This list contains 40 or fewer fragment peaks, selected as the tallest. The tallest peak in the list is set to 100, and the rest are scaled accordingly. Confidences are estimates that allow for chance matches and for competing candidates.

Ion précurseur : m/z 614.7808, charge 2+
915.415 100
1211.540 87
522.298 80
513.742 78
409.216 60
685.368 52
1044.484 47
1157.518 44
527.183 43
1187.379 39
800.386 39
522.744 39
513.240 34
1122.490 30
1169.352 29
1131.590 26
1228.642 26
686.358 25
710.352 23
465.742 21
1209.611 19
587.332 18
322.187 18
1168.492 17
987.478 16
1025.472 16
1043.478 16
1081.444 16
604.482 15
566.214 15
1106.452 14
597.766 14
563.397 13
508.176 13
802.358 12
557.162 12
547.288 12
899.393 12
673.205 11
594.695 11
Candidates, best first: {"ANQDDYISFR": "high, 99%"}
Monoisotopic mass: 1227.5520 Da; Precursor error: -4.0 ppm; Matched intensity: 41%; Cleavages seen: 8 of 9; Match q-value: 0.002; Termini: one end was not made by the enzyme; Residues whose order the peaks leave open: F9-R10
Interpreted peaks:
915.415 100 <y(7)>
1211.540 87 <n/a>
522.298 80 <y(4)>
513.742 78 <n/a>
409.216 60 <y(3)>
685.368 52 <y(5)>
1044.484 47 <n/a>
1157.518 44 <y(9)>
527.183 43 <b(5)-NH3>
1187.379 39 <n/a>
800.386 39 <y(6)>
522.744 39 <n/a>
513.240 34 <y(8)-H2O 2+>
1122.490 30 <n/a>
1169.352 29 <n/a>
1131.590 26 <n/a>
1228.642 26 <n/a>
686.358 25 <n/a>
710.352 23 <n/a>
465.742 21 <n/a>
1209.611 19 <n/a>
587.332 18 <n/a>
322.187 18 <y(2)>
1168.492 17 <n/a>
987.478 16 <n/a>
1025.472 16 <y(8)-H2O>
1043.478 16 <y(8)>
1081.444 16 <n/a>
604.482 15 <n/a>
566.214 15 <n/a>
1106.452 14 <n/a>
597.766 14 <n/a>
563.397 13 <n/a>
508.176 13 <n/a>
802.358 12 <n/a>
557.162 12 <n/a>
547.288 12 <n/a>
899.393 12 <n/a>
673.205 11 <n/a>
594.695 11 <n/a>

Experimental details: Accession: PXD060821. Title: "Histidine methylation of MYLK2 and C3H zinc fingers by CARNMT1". The study covers Caenorhabditis elegans and Homo sapiens. The study characterises CARNMT1 as a protein histidine methyltransferase and identifies its cellular substrates. Extracts, subcellular fractions and GFP-Trap purified RNF113A-GFP from wild-type and CARNMT1 knockout HEK293-derived Flp-In T-REx cells were analysed by protein mass spectrometry to find histidine methylation present in wild type but missing in knockout cells. Recorded for this sample: strain: Flp-In T-REx 293 (HEK293-derived). Digest: trypsin. MS used: timsTOF Pro.